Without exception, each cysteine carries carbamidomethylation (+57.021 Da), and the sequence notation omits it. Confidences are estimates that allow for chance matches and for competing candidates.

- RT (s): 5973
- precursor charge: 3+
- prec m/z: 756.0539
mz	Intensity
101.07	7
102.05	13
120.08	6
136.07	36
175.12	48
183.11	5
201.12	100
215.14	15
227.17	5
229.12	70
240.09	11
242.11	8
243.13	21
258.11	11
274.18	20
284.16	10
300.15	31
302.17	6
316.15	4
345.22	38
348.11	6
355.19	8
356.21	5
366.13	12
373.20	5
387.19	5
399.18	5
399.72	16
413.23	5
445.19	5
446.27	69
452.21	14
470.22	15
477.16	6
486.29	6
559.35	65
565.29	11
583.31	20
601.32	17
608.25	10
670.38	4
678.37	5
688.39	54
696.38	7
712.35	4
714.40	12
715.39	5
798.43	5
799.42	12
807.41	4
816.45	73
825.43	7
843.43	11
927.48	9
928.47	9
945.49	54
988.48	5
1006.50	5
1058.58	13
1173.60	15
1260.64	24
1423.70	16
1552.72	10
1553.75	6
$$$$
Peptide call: DLASTLLEYSDLEQELTAVR 99%
Mods: none; Calculated monoisotopic mass: 2265.1376 Da; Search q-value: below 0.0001; Residues the ladder does not order: D1-L2, T5-L6
Assignments: y1 = 175.12 | y2 = 274.18 | y3 = 345.22 | y4 = 446.27 | y5 = 559.35 | y6 = 688.39 | y7 = 816.45 | y8 = 945.49 | y9 = 1058.58 | y10 = 1173.60 | y11 = 1260.64 | y12 = 1423.70 | y12++ = 712.35 | y13 = 1552.72 | b2 = 229.12 | b3 = 300.15 | b4 = 387.19 | b6 = 601.32 | b7 = 714.40 | b8 = 843.43 | b9 = 1006.50 | y6-H2O = 670.38 | y7-NH3 = 799.42 | y7-H2O++ = 399.72 | y8-H2O = 927.48 | y8-NH3 = 928.47 | b5-H2O = 470.22 | b6-H2O = 583.31 | b7-H2O = 696.38 | b8-H2O = 825.43 | b9-H2O = 988.48 | a2 = 201.12 | internal-TL = 215.14 | internal-LL = 227.17 | internal-EQ-H2O = 240.09 | internal-LE = 243.13 | internal-EQ = 258.11 | internal-STL-H2O = 284.16 | internal-STL = 302.17 | internal-SDL = 316.15 | internal-YSD-H2O = 348.11 | internal-LLE = 356.21 | internal-YSD = 366.13 | internal-LAST = 373.20 | internal-SDLE = 445.19 | imm. Q = 101.07 | imm. E = 102.05 | imm. Y = 136.07

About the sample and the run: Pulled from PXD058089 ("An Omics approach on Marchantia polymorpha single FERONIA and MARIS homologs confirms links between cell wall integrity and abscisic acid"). Sample from Marchantia polymorpha. The sample: run type: fraction series; material: thallus with rhizoids; pooled conditions: Tak-1, Tak-2, Mpfer-1, Mpmri-1; extract: strong cation exchange fractionation; fraction: SCX fraction 8. The sample was digested using trypsin. The instrument was Q Exactive Plus, and the fragmentation method was HCD.